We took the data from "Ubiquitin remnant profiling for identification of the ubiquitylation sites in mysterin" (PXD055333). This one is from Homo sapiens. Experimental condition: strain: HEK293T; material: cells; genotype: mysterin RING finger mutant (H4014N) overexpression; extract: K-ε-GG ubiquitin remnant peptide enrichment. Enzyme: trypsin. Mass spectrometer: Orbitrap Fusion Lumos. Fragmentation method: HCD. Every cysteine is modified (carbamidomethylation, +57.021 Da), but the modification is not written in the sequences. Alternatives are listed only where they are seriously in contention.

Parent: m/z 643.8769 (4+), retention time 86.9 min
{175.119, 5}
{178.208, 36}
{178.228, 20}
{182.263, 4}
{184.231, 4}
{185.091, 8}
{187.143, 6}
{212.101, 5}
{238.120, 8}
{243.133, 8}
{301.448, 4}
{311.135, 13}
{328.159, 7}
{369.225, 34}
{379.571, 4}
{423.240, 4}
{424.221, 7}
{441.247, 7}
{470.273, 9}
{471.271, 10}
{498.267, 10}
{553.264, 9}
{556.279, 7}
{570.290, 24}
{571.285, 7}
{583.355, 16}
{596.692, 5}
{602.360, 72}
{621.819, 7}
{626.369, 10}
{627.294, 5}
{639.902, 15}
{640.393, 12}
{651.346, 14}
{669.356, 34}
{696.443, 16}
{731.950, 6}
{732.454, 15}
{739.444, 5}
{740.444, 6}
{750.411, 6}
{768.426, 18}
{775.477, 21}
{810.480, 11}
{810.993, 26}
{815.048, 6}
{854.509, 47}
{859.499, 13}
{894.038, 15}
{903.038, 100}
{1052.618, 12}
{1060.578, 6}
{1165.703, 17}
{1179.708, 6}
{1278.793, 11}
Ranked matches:
* QAQIEVVPSASALIIK[GG]ALKEPPR: almost certain, 99%
Mods: a diglycine remnant of ubiquitin on K16 | Theoretical neutral mass: 2571.4748 Da | Error: +1.4 ppm | Explained intensity: 75% | Source protein: Large ribosomal subunit protein uL11 (RPL12, P30050) | Organism: Homo sapiens
Fragment matches: 903.038 -> y16 2+, 602.360 -> y16 3+, 854.509 -> y15 2+, 369.225 -> y3, 669.356 -> b6, 810.993 -> y14 2+, 570.290 -> b5, 775.477 -> y13 2+, 768.426 -> b7, 1165.703 -> y9, 696.443 -> y11 2+, 583.355 -> y9 2+, 639.902 -> y10 2+, 894.038 -> y16-H2O 2+, 651.346 -> b6-H2O, 311.135 -> b3-NH3, 1052.618 -> y8, 810.480 -> y7, 1278.793 -> y10, 626.369 -> y5, 498.267 -> y4, 553.264 -> b5-NH3, 185.091 -> int PS, 243.133 -> int IE, 441.247 -> b4, 328.159 -> b3, 424.221 -> b4-NH3, 731.950 -> y12 2+, 750.411 -> b7-H2O, 739.444 -> y6, 175.119 -> y1, 423.240 -> b4-H2O